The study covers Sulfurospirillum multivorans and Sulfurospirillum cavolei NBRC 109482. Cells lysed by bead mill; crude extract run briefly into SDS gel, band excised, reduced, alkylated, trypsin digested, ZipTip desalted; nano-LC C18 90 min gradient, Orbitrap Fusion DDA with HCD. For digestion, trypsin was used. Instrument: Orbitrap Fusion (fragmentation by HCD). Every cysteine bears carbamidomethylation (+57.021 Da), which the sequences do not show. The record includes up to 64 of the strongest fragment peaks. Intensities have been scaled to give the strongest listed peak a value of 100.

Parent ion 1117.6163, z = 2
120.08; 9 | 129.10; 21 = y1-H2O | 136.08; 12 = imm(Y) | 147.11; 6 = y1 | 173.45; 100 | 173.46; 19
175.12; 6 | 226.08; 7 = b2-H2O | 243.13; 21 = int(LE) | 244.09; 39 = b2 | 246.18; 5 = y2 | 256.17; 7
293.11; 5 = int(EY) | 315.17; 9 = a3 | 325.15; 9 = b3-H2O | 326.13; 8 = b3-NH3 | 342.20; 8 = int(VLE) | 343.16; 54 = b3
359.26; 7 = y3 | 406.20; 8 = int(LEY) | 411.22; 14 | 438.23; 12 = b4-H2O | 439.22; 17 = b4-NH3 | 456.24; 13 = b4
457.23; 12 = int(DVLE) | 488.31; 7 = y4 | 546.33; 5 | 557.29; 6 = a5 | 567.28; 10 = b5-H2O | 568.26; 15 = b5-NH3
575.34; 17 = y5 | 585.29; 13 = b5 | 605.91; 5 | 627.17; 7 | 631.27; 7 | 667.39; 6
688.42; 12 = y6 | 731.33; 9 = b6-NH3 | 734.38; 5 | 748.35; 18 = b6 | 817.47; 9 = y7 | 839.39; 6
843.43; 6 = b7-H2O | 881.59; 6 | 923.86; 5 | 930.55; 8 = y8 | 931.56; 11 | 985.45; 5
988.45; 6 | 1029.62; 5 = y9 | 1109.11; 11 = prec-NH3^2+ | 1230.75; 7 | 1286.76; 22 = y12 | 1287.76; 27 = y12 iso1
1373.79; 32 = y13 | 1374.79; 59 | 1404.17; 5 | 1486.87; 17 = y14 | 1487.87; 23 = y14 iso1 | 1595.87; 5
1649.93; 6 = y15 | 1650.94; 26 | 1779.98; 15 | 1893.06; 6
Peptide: QDVLEYISGLSVLELSELVK
Certainty: 99%
Mods: none
Elemental formula: C101H168N22O34
Calculated monoisotopic mass: 2233.2093 Da
Intensity explained: 61%
Source protein: Large ribosomal subunit protein bL12 (rplL, A0AA86DYU0)
Measured neutral mass: 2233.218 Da
Order taken from the database: Q1-D2, G9-S11